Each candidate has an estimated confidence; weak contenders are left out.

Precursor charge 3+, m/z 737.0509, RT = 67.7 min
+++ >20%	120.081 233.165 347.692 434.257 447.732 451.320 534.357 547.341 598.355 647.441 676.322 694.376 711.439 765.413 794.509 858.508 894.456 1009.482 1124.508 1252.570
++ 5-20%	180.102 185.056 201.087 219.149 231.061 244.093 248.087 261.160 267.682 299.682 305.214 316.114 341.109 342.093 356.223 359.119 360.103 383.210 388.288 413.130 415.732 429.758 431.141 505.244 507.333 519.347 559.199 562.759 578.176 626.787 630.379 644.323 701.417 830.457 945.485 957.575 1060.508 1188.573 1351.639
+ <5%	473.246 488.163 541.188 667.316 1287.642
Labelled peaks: 120.081 [immonium F]; 201.087 [internal AE]; 231.061 [internal DD]; 233.165 [internal FL-CO]; 244.093 [internal DQ]; 261.160 [internal FL]; 267.682 [y2-CH4SO 2+]; 299.682 [y2 2+]; 305.214 [cleaved tag]; 316.114 [internal AED]; 342.093 [internal EDD-H2O]; 356.223 [y3 2+]; 359.119 [internal DDQ]; 360.103 [internal EDD]; 429.758 [y4 2+]; 431.141 [internal AEDD]; 434.257 [b1]; 451.320 [y1]; 488.163 [internal EDDQ]; 519.347 [a2]; 534.357 [y2-CH4SO]; 547.341 [b2]; 598.355 [y2]; 630.379 [b3-CH4SO]; 647.441 [y3-CH4SO]; 694.376 [b3]; 701.417 [b4-CH4SO]; 711.439 [y3]; 765.413 [b4]; 794.509 [y4-CH4SO]; 830.457 [b5-CH4SO]; 858.508 [y4]; 894.456 [b5]; 945.485 [b6-CH4SO]; 957.575 [y5]; 1009.482 [b6]; 1060.508 [b7-CH4SO]; 1124.508 [b7]; 1188.573 [b8-CH4SO]; 1252.570 [b8]; 1287.642 [b9-CH4SO]; 1351.639 [b9]
Assignment: [+304.2071]-EIM[+15.9949]AEDDQVFLM[+15.9949]K[+304.2071] (prob. 99%)
PTMs: a TMTpro tag on the N-terminus, oxidation on M3, oxidation on M12 and a TMTpro tag on K13
Precursor error: +0.2 ppm
Intensity explained: 84%
Protein: Cytoplasmic dynein 1 light intermediate chain 1 (Dync1li1, Q8R1Q8)
Protein positions: 366-378
Precursor neutral mass: 2208.131 Da
Stretches of unproven order: none

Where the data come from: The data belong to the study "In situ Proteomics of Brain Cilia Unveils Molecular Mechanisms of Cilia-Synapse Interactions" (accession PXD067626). Sample organism: Mus musculus. Sample details: extract: streptavidin-enriched biotinylated proteins; fraction: fraction 4. Protease for the digest: trypsin. Which fragmentation method? HCD.